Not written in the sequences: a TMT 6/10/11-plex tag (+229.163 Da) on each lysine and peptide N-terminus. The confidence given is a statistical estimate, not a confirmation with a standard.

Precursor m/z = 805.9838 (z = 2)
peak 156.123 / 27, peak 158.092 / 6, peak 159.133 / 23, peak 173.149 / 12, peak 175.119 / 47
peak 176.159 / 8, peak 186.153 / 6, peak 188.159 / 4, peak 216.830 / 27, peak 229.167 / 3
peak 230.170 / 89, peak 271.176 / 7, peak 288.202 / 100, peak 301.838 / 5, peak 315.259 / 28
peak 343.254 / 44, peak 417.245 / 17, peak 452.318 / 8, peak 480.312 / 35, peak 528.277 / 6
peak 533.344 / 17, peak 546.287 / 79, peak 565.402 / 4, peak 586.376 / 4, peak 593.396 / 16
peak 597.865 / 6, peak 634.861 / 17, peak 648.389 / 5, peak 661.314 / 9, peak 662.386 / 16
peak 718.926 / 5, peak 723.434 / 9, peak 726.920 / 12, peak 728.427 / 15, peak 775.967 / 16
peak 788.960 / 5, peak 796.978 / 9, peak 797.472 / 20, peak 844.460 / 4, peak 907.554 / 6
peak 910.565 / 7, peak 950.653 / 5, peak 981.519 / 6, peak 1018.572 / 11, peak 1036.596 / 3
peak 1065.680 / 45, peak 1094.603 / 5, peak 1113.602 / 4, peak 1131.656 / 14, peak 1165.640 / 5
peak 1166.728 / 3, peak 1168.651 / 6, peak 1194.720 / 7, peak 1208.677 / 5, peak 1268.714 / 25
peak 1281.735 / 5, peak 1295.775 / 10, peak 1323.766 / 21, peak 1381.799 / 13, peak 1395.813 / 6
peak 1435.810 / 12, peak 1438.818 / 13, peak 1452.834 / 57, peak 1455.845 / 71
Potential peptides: {"LHLKDEEIR": 0.99}
Mods: only the fixed ones
Formula: C66[13C]8H125N17[15N]2O20
Calculated monoisotopic mass: 1609.9557 Da
Intensity explained: 65%
Backbone bonds with an ion: 8 of 8
Protein: Hemocyanin type 1 (A0A7R6RYX0)
Position in protein: 3285-3293
Precursor neutral mass: 1609.953 Da
Specificity: one end was not made by the enzyme
Order taken from the database: none
Peaks accounted for:
mz,ion
288.202,y2
230.170,cleaved tag
546.287,y4
175.119,y1
1065.680,b5
343.254,b1
480.312,b2
315.259,a1
1268.714,y8
1323.766,b7
797.472,p-NH3++
634.861,y8++
533.344,b5++
417.245,y3
662.386,b7++
593.396,b3
1131.656,y7
1018.572,y6
1295.775,a7
661.314,y5
796.978,p-H2O++
723.434,internal-HLKD
452.318,a2
1194.720,b6
271.176,y2-NH3
528.277,y4-H2O
158.092,y1-NH3
597.865,b6++
718.926,b8++
950.653,b4
586.376,internal-LKD
565.402,a3
1166.728,a6

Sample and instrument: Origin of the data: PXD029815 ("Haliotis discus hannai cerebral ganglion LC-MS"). Sample organism: Haliotis discus hannai. Sample details: run type: fraction series; material: cerebral ganglion; time of day: 00:00 (group D) and 12:00 (group L) mixed in TMT set. Protein digestion was performed with trypsin. Instrument and fragmentation method: LTQ FT, HCD.